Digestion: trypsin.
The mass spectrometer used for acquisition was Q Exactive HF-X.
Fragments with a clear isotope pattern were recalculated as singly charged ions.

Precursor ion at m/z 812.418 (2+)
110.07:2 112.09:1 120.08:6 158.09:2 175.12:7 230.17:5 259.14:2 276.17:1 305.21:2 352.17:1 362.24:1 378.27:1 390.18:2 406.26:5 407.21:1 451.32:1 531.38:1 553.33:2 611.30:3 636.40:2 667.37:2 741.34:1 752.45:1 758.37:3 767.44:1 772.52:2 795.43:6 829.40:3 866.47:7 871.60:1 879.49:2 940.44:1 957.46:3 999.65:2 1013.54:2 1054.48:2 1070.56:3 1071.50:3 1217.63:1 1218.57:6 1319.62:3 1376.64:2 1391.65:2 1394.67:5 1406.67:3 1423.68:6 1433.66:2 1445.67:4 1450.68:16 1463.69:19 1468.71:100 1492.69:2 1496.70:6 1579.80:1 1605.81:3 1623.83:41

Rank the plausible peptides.
[TMTpro]-TFNQAFGFMTR (confident)

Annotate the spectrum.
112.09 [R-17 immonium]; 120.08 [F immonium]; 158.09 [y1-17]; 175.12 [y1]; 259.14 [y2-17]; 276.17 [y2]; 305.21 [tag ion]; 352.17 [internal FGF]; 378.27 [a1]; 390.18 [y3-17]; 406.26 [b1]; 407.21 [y3]; 553.33 [b2]; 611.30 [y5]; 667.37 [b3]; 741.34 [y6-17]; 758.37 [y6]; 767.44 [a4]; 795.43 [b4]; 829.40 [y7]; 866.47 [b5]; 940.44 [y8-17]; 957.46 [y8]; 1013.54 [b6]; 1054.48 [y9-17]; 1070.56 [b7]; 1071.50 [y9]; 1217.63 [b8]; 1218.57 [y10]; 1623.83 [prec]

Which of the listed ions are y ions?
y1, y2, y3, y5, y6, y7, y8, y9 and y10.